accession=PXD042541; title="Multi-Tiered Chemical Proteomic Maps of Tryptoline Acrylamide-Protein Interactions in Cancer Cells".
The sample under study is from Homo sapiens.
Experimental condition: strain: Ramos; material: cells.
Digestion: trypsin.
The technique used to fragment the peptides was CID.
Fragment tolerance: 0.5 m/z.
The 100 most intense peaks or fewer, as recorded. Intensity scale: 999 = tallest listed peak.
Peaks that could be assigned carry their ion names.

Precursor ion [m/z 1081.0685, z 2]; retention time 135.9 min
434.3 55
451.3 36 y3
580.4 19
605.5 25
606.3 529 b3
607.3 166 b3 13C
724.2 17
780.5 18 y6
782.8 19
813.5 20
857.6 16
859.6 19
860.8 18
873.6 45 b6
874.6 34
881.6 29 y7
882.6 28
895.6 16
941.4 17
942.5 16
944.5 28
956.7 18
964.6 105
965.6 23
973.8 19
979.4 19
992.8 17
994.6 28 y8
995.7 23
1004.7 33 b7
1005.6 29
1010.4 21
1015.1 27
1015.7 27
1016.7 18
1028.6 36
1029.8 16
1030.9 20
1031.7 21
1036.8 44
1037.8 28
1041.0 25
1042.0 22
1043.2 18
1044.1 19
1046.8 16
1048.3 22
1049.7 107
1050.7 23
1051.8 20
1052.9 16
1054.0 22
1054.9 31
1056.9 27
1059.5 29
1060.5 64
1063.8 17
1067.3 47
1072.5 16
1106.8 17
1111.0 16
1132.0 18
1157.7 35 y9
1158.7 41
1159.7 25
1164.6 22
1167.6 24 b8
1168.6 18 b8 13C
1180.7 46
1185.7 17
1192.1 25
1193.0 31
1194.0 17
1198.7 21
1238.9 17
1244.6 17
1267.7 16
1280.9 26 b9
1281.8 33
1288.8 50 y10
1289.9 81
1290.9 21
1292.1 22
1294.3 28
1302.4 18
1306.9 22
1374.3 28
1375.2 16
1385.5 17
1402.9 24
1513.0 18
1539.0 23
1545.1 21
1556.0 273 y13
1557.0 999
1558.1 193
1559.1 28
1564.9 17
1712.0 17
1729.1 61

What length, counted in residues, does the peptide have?
16 amino acid residues.

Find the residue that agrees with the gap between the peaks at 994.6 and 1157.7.
The residue matching the gap of 163.1 is tyrosine (Y), residue mass 163.1.

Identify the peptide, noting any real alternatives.
(tmtpro)-EGDPGIMYLTTVELYR (very strong, 99%)

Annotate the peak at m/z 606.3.
The identity of the m/z 606.3 peak is b3: the first 3 residues (EGD), charge 1+.

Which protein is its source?
Kinesin-like protein KIF18B (KIF18B, Q86Y91), residues 123 to 138.

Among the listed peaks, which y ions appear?
y3, y6, y7, y8, y9, y10 and y13.